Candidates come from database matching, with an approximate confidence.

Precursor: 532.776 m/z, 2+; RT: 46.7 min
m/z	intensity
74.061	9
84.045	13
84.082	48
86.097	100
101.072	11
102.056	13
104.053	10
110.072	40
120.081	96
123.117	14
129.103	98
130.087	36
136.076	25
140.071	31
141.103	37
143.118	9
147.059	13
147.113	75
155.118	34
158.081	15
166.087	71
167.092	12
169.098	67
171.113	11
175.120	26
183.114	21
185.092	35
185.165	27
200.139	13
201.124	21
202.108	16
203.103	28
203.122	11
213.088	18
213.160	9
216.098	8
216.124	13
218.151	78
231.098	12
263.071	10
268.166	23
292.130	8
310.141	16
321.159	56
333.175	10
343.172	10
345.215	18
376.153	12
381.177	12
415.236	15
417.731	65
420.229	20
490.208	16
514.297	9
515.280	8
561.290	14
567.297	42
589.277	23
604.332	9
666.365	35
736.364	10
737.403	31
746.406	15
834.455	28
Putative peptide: ETPAVFVC[+71.0371]K
Assignment confidence: more likely than not
Runners-up: -
Precursor neutral mass: 1063.537 Da
Peak annotations:
m/z 74.061: imm T
m/z 84.045: imm E-H2O
m/z 84.082: imm K-NH3
m/z 102.056: a1
m/z 120.081: imm F
m/z 129.103: y1-H2O
m/z 130.087: y1-NH3
m/z 147.113: y1
m/z 203.103: a2
m/z 213.088: b2-H2O
m/z 231.098: b2
m/z 268.166: internal PAV
m/z 310.141: b3-H2O
m/z 321.159: y2
m/z 381.177: b4-H2O
m/z 415.236: internal PAVF
m/z 417.731: y7(2+)
m/z 420.229: y3
m/z 567.297: y4
m/z 666.365: y5
m/z 737.403: y6
m/z 834.455: y7

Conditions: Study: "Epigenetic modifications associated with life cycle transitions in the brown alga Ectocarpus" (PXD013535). Sample: Ectocarpus siliculosus. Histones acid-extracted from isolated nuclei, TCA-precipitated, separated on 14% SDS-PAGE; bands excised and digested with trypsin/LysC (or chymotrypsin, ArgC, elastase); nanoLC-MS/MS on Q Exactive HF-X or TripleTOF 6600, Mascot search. The sample: strain: Ec32; material: histones from isolated nuclei; extract: acid-extracted histones, SDS-PAGE gel band, protease digest. The proteins underwent trypsin digestion. Instrument = Q Exactive HF-X; fragmentation = HCD.